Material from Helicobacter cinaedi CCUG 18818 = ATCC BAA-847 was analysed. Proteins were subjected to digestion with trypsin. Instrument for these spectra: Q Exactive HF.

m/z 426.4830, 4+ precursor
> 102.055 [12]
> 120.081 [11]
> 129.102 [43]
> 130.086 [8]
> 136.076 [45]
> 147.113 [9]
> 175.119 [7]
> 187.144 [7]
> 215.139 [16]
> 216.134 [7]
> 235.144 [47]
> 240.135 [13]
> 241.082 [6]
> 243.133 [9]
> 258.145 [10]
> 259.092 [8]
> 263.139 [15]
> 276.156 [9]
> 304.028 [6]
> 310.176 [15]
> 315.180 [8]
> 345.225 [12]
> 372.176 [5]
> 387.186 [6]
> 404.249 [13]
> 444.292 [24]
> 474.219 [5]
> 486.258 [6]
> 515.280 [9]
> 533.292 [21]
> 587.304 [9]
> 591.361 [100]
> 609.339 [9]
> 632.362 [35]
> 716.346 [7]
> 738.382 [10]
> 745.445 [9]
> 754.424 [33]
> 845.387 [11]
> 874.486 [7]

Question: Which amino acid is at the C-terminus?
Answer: Lysine [K].

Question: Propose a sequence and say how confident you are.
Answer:
#1 LSKEELEEIVEKEK [99%]

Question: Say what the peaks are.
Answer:
- E immonium, 102.055
- y1-H2O, 129.102
- y1-NH3, 130.086
- y1, 147.113
- y2-H2O, 258.145
- y2, 276.156
- int. EEL, 372.176
- int. KEE, 387.186
- y3, 404.249
- int. SKEE, 474.219
- int. VEKE, 486.258
- y4-H2O, 515.280
- y4, 533.292
- b5, 587.304
- y5, 632.362
- y6, 745.445
- y7, 874.486

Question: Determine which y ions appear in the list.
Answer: y1, y2, y3, y4, y5, y6 and y7.